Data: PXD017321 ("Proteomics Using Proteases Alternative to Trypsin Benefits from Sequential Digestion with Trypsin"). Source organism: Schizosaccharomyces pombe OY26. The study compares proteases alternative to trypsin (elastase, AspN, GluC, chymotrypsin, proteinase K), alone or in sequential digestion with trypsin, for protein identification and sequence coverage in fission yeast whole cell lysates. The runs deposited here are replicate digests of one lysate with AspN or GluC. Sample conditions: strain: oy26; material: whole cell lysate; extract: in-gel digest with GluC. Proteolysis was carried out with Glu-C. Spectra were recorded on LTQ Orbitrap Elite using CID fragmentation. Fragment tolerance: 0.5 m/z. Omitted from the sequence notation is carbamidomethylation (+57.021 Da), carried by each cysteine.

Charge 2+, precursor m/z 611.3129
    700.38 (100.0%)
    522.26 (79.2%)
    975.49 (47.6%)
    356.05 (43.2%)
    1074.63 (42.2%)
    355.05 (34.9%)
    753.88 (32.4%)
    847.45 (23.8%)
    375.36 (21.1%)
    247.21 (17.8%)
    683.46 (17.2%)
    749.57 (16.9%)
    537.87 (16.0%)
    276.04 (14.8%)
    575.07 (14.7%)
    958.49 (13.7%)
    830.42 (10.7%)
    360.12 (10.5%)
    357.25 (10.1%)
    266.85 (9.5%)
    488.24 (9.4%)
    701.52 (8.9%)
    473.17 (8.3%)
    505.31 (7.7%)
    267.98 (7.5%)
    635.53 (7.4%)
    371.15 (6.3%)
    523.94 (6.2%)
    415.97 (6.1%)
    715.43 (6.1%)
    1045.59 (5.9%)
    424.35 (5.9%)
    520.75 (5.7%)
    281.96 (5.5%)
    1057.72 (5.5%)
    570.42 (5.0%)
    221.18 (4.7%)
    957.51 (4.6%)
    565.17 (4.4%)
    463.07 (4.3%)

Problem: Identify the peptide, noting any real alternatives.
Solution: MLDINLFQVE [99%]

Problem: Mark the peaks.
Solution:
y2 247.21
b3 360.12
y3 375.36
b4 473.17
y4-NH3 505.31
y4 522.26
b5-NH3 570.42
y5 635.53
b6-NH3 683.46
b6 700.38
b6 M+1 701.52
y6 749.57
b7-NH3 830.42
b7 847.45
b8-H2O 957.51
b8-NH3 958.49
b8 975.49
b9-NH3 1057.72
b9 1074.63

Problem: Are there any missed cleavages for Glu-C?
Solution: No.

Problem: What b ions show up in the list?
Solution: b3, b4, b6, b7, b8 and b9.

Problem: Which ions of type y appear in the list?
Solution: y2, y3, y4, y5 and y6.